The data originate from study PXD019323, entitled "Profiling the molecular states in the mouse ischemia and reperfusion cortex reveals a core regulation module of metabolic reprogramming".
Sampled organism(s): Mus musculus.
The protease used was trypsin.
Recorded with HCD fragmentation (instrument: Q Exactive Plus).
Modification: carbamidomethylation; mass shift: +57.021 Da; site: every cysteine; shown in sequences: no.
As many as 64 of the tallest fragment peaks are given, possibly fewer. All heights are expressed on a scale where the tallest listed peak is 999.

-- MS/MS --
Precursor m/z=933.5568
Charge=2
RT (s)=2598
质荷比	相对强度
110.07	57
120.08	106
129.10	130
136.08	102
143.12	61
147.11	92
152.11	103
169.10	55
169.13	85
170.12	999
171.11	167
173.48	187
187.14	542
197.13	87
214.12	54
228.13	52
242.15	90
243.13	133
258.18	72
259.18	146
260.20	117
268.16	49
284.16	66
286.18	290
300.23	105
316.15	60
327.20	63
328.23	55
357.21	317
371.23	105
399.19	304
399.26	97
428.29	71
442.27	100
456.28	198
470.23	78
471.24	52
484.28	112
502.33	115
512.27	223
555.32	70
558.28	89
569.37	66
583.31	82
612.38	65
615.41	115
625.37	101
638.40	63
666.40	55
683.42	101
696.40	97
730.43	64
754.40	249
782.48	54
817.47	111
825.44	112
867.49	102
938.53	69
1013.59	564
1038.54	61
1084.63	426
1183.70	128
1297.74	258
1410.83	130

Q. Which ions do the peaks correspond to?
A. 147.11 y1; 260.20 y2; 502.33 y4; 615.41 y5; 730.43 y6; 817.47 y7; 1013.59 y9; 1084.63 y10; 1183.70 y11; 1297.74 y12; 1410.83 y13; 171.11 b2; 242.15 b3; 456.28 b4; 569.37 b5; 683.42 b6; 782.48 b7; 129.10 y1-18; 371.23 y3-18; 143.12 a2; 428.29 a4; 268.16 internal VAP; 284.16 internal PVS; 316.15 internal SDI; 327.20 internal LNV; 357.21 internal AAK[+86.0368]; 399.19 internal PVSD; 399.26 internal AK[+86.0368]L; 512.27 internal PVSDI

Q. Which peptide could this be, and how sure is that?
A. VAAK[+86.0368]LNVAPVSDIIEIK (very likely, 90%)

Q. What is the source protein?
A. Electron transfer flavoprotein subunit alpha, mitochondrial (Etfa, Q99LC5), residues 123 to 139.

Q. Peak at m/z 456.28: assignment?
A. m/z: 456.28 | Ion: b4 | Description: the first 4 residues (VAAK), charge 1+

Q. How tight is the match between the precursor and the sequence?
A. The mass error is +6.3 ppm, as the calculated m/z is 933.5510.